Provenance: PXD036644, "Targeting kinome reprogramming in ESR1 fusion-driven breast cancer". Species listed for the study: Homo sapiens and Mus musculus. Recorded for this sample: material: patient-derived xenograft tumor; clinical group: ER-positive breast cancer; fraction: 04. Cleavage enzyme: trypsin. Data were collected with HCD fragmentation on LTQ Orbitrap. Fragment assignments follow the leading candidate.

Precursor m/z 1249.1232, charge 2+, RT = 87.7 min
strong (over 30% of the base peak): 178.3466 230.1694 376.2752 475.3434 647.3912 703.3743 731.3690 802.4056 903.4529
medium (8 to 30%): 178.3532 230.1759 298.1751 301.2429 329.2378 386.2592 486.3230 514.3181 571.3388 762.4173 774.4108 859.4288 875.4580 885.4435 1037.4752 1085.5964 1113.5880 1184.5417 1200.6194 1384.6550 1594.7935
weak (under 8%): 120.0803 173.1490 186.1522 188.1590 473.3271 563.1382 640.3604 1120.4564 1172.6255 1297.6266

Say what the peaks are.
F immonium (120.08), cleaved tag (230.17), int. PLS (298.18), a1 (301.24), b1 (329.24), y1 (376.28), b2 (386.26), y2 (475.34), a3 (486.32), b3 (514.32), b4 (571.34), y4 (647.39), a5 (703.37), b5 (731.37), y5 (762.42), a6 (774.41), b6 (802.41), y6-18 (859.43), a7 (875.46), b7-18 (885.44), b7 (903.45), y7 (1037.48), a9 (1085.60), b9 (1113.59), a10 (1172.63), y8 (1184.54), b10 (1200.62), y9 (1297.63), y10 (1384.66), y12 (1594.79)

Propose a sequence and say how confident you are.
* (tmt)-VGQGC(cam)ATPLSLFC(cam)DDGDVK(tmt) [high, 99%]